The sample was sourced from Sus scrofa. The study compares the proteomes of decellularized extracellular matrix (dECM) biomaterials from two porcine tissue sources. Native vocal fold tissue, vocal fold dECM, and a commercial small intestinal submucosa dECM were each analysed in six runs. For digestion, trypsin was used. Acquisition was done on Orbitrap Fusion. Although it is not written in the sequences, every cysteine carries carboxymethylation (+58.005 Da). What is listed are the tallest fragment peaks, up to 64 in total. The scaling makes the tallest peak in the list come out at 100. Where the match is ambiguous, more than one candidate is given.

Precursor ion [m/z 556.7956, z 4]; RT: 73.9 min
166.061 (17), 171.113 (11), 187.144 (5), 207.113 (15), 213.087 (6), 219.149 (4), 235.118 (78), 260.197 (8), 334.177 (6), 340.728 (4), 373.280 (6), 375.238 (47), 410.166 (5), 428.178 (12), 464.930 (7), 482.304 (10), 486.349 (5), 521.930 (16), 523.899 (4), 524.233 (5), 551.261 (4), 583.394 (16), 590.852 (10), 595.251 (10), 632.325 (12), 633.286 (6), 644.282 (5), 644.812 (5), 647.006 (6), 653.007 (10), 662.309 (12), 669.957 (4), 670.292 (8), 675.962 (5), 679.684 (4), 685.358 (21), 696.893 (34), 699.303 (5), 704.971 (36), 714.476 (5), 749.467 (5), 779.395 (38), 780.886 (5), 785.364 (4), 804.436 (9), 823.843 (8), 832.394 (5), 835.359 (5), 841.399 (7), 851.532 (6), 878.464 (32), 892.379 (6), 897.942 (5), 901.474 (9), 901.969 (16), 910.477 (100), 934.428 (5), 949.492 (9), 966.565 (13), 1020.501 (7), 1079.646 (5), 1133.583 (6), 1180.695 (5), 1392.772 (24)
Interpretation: AVPHPDSQPDTIDHDLLLLK
Est. probability: 99%
Mods: none | Precursor error: -0.1 ppm | Intensity explained: 39% | Bonds covered: 12 of 19 | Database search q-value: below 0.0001 | From protein: Complement factor D (CFD, P51779) | Position in protein: 101-120 | Taxon: Sus scrofa | Measured neutral mass: 2223.153 Da
Labelled peaks: 260.197 [y(2)], 373.280 [y(3)], 187.144 [y(3)²⁺], 714.476 [y(6)], 851.532 [y(7)], 966.565 [y(8)], 1079.646 [y(9)], 1180.695 [y(10)], 590.852 [y(10)²⁺], 1392.772 [y(12)], 696.893 [y(12)²⁺], 464.930 [y(12)³⁺], 804.436 [y(14)²⁺], 910.477 [y(16)²⁺], 653.007 [y(17)³⁺], 685.358 [y(18)³⁺], 171.113 [b(2)], 832.394 [b(8)], 901.474 [y(16)-H2O²⁺], 901.969 [y(16)-NH3²⁺], 428.178 [int PDSQ]